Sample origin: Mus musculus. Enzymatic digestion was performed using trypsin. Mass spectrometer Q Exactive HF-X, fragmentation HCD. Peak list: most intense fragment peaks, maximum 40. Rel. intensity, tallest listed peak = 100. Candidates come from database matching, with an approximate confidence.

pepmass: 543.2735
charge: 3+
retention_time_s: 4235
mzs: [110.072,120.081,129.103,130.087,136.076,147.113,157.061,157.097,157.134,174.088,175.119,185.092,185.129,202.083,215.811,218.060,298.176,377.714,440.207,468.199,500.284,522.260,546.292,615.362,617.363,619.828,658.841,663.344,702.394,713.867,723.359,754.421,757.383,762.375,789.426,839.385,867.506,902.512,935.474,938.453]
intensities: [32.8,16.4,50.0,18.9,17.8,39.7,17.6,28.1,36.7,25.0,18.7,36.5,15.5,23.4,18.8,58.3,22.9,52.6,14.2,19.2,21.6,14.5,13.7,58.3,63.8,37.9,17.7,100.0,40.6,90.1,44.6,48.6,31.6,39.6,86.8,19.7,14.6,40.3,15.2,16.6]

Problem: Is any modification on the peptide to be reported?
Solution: Yes - carbamidomethylation on C9.

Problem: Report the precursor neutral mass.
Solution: 1626.799 Da. Working: subtract the proton mass 1.00728 from the m/z, then multiply by 3.

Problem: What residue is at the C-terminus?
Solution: It is arginine (R).

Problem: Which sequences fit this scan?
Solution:
1. NSTSFRPYC(+57.02)LLNR: 99%

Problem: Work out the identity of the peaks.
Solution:
y10(2+) 663.344
y11(2+) 713.867
y9(2+) 619.828
y12(2+) 757.383
a2 174.088
b2 202.083
y1 175.119
imm. Y 136.076
imm. F 120.081
y7 935.474
y8(2+) 546.292

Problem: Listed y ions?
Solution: y1, y7, y8, y9, y10, y11 and y12.

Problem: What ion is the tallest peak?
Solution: Peak at m/z 663.344, assigned y10(2+): the last 10 residues (SFRPYCLLNR), charge 2+.

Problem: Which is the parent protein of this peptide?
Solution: Gasdermin-D (Gsdmd, Q9D8T2), residues 31 to 43.

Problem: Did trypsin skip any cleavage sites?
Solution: Zero missed sites.